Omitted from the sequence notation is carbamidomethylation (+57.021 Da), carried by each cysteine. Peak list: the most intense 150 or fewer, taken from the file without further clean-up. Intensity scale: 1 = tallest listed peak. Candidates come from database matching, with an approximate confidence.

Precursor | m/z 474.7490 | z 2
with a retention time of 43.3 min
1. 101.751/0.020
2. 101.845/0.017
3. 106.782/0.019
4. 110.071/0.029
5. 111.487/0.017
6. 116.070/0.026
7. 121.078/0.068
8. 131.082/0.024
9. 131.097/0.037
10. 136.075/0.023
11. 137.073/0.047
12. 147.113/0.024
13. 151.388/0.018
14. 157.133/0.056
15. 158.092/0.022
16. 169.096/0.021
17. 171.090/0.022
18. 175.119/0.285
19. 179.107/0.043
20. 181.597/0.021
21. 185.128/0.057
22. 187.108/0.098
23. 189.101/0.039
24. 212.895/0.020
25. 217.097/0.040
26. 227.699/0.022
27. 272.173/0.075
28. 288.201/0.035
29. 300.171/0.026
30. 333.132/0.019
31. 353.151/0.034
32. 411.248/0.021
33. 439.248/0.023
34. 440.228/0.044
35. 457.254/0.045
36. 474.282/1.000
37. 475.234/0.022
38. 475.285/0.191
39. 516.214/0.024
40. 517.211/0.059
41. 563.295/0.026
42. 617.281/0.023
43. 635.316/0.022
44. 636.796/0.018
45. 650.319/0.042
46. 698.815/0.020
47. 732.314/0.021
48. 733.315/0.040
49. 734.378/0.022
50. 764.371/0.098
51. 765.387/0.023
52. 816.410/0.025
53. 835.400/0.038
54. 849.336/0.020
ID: LANSYQPR (secure, 99%)
Mods: none
Theoretical neutral mass: 947.4825 Da
Precursor error: +1.0 ppm
Explained intensity: 23%
Source protein: Thioredoxin domain-containing protein (LOC112273061, A0A2K1IW59)
Protein positions: 141-148
Precursor neutral mass: 947.483 Da
Fragment matches: 136.075 = imm Y; 157.133 = a2; 158.092 = y1-NH3; 175.119 = y1; 185.128 = b2; 272.173 = y2; 563.295 = y4; 650.319 = y5; 764.371 = y6; 835.400 = y7

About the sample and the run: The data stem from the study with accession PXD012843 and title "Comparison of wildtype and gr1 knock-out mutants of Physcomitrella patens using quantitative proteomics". The material is from Physcomitrium patens. Experimental condition: material: protonema; treatment: high light; time: 1 h; mixed genotypes: wild type background (plastid roGFP2 sensor line) and gr1 knockout. The digest was prepared with trypsin. These are HCD spectra acquired on Q Exactive.